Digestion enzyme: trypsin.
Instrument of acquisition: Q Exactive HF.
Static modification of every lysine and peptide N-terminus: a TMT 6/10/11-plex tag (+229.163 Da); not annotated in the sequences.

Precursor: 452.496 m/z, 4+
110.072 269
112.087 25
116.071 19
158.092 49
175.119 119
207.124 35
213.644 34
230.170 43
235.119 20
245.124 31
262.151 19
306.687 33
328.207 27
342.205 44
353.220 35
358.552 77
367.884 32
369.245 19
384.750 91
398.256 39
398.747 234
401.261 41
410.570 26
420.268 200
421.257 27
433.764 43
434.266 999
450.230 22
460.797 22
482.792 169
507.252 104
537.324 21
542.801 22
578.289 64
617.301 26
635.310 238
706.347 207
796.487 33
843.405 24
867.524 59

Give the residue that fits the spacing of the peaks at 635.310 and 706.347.
The spacing of 71.037 matches alanine (A), whose residue mass is 71.037.

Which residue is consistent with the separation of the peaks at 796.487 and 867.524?
For a gap of 71.037, the match is alanine (A), with residue mass 71.037.

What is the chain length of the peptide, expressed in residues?
Residues: 16.

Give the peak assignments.
110.072  immonium H
112.087  immonium R-NH3
158.092  y1-NH3+
175.119  y1+
207.124  internal PH-CO
230.170  intact tag
235.119  internal PH
245.124  y2-NH3+
262.151  y2+
306.687  b3++
342.205  b4++
353.220  internal ALAP
367.884  b8+++
398.747  b5++
410.570  b10+++
434.266  b6++
450.230  y4+
482.792  b7++
507.252  y5+
578.289  y6+
617.301  y7-H2O+
635.310  y7+
706.347  y8+
796.487  b5+
843.405  y9+
867.524  b6+

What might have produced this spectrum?
  RPEALAPHAGAGSTSR (very strong, 99%)

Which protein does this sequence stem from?
Immunoglobulin-like and fibronectin type III domain-containing protein 1 (A0A3Q2HDI2), residues 1189 to 1204 (shared; other genes: 1).

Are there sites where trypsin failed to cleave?
No missed cleavages.

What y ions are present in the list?
y1, y2, y4, y5, y6, y7, y8 and y9.